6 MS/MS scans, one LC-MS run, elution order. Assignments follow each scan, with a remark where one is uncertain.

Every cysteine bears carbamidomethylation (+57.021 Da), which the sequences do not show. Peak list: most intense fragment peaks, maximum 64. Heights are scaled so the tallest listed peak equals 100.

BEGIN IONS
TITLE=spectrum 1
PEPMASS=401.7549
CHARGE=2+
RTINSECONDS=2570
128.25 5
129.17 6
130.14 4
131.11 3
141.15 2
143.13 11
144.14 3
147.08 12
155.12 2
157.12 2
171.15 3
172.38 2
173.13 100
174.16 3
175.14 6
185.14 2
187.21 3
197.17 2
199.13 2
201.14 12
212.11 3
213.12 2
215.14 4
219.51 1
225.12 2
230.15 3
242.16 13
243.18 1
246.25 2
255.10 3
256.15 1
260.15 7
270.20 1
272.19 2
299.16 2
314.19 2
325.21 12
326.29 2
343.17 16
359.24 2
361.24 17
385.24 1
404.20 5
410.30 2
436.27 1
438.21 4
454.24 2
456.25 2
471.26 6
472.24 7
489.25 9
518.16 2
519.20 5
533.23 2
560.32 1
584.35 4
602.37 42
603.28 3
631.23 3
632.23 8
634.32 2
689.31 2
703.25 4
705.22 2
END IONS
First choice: SIIQTIK
Reliability: 0.85
Close rivals: anything else (confidence 0.15)
Calculated monoisotopic mass: 801.4960 Da | Mass error: -0.9 ppm | Stretches of unproven order: S1-I2
Peak annotations: {"y1 +K": 147.08, "y2 +I": 260.15, "y3 +T": 361.24, "y4 +Q": 489.25, "y5 +I": 602.37, "b2 +SI": 201.14, "y1-H2O": 129.17, "y2-H2O": 242.16, "y3-H2O": 343.17, "y4-H2O": 471.26, "y4-NH3": 472.24, "y5-H2O": 584.35, "a2": 173.13, "y5 iso1": 603.28}

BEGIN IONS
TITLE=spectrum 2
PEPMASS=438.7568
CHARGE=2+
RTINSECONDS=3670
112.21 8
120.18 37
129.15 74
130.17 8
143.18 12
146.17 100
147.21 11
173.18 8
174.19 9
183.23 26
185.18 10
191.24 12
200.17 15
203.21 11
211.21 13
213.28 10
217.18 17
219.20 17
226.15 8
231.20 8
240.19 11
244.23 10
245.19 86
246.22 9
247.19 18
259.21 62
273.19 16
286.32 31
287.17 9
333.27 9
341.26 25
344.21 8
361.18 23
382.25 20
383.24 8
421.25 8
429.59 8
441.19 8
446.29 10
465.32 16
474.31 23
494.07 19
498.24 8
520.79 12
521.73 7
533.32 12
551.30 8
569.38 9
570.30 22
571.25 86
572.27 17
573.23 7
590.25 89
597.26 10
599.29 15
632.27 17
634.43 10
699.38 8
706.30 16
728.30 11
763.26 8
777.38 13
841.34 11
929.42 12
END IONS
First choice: unidentified

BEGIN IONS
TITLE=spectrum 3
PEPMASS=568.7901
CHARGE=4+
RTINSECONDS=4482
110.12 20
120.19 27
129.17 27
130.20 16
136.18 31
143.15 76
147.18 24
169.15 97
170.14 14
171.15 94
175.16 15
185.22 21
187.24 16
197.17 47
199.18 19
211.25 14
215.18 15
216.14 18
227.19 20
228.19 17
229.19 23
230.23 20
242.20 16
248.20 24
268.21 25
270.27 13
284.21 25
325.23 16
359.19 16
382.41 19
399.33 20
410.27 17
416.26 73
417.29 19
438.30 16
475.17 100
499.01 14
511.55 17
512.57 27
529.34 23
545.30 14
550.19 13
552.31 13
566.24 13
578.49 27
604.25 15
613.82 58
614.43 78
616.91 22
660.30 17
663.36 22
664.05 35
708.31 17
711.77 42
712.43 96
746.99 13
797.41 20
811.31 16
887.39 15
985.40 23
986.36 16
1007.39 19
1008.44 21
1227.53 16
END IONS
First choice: no confident match

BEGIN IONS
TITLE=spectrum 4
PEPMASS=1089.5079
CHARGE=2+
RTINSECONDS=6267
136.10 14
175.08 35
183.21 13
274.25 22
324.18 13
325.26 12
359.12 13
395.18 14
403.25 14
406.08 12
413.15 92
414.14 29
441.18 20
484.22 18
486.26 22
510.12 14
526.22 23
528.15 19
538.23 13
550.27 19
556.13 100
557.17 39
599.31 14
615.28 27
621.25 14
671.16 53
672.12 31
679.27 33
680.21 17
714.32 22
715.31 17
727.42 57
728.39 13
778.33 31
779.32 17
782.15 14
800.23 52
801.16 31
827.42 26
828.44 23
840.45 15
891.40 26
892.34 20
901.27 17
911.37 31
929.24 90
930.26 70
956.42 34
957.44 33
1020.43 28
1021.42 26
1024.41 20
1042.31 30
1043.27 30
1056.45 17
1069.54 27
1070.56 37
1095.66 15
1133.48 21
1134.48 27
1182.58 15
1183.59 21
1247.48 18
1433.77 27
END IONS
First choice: unknown

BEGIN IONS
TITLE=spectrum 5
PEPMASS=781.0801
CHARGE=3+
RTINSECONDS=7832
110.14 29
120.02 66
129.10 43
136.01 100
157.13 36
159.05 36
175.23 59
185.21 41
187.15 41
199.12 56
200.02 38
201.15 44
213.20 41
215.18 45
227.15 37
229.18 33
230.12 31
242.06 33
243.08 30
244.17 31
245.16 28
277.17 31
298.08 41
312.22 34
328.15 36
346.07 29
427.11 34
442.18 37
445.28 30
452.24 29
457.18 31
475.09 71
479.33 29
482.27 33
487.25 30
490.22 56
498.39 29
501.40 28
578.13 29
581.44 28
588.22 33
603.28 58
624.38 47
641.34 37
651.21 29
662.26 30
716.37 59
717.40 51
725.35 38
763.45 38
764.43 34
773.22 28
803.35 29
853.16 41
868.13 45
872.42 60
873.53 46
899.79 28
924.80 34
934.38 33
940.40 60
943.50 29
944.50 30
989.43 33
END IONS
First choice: none found

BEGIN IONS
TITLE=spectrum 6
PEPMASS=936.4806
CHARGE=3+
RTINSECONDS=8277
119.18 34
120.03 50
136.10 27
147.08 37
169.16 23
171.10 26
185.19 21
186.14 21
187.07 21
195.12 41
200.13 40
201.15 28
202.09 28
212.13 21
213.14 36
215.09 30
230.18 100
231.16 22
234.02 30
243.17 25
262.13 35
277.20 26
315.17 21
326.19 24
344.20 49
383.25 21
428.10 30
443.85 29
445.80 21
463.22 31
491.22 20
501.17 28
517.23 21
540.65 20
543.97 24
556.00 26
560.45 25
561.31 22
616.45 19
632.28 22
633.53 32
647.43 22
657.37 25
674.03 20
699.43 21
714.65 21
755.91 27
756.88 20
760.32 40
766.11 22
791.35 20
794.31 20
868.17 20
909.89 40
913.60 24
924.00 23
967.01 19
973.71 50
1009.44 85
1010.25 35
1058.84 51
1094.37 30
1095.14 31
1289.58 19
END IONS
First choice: none found

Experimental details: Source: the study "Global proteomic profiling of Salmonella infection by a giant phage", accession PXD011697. The sample derives from Salmonella phage SPN3US. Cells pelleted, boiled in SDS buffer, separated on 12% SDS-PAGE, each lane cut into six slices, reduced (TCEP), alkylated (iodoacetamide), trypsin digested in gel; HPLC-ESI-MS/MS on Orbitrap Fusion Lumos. Conditions of this sample: material: cells; medium: M9CA medium with glucose. Protease: trypsin. Acquired on Orbitrap Fusion Lumos. Fragments were measured at unit resolution, so match them within 0.5 m/z.